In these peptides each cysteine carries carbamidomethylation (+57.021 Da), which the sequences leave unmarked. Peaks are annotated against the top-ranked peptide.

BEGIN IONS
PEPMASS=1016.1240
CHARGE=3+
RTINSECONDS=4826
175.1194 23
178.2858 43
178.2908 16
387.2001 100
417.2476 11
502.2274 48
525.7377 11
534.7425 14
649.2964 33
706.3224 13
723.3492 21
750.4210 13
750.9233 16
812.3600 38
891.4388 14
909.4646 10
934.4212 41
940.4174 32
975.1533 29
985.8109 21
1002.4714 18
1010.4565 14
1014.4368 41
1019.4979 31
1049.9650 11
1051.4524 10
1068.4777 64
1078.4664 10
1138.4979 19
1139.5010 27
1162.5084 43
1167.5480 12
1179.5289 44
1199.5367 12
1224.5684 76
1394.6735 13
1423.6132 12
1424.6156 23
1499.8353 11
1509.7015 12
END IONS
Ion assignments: 175.1194 -> y1 +R; 387.2001 -> y3 +PD; 502.2274 -> y4 +D; 649.2964 -> y5 +F; 812.3600 -> y6 +Y; 940.4174 -> y7 +Q; 1068.4777 -> y8 +Q; 534.7425 -> y8^2+; 1167.5480 -> y9 +V; 1224.5684 -> y10 +G; 1394.6735 -> y12 +GL; 1509.7015 -> y13 +D; 934.4212 -> y16^2+ +PTC; 1014.4368 -> y17^2+ +C; 1078.4664 -> y19^2+ +GA; 1162.5084 -> y21^2+ +PA; 723.3492 -> b6; 891.4388 -> b8 +PA; 1019.4979 -> b10 +GA; 1179.5289 -> b11 +C; 1051.4524 -> y8-NH3; 525.7377 -> y8-H2O^2+; 706.3224 -> b6-NH3; 1002.4714 -> b10-NH3; 1010.4565 -> p-NH3^3+
Possible sequences:
* LFSFNNPAGACPTCDGLGVQQYFDPDR (99%)
Chemical formula: C133H192N36O43S2
Theoretical neutral mass: 3045.3385 Da
Precursor error: +3.8 ppm
Intensity explained: 74%
Taxon: Escherichia coli
Order not fixed by the main ion series: L1-N6, P7-A8, G9-A10, P12-C14, G16-L17, P25-D26

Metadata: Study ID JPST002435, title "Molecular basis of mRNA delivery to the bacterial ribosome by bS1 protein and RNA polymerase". Species of origin: Escherichia coli. The study examines how the 30S ribosomal subunit is recruited to mRNAs by ribosomal protein bS1 and RNA polymerase, combining cryo-EM, single-molecule fluorescence and whole-cell cross-linking mass spectrometry. These runs are peptide size-exclusion fractions of one cross-linked E. coli sample enriched by RNA polymerase (RpoB) pull-down, each injected once or twice. Sample details: fraction: peptide SEC fraction 7. The digesting enzyme was trypsin. The spectra come from Orbitrap Fusion Lumos, and fragmentation was by HCD.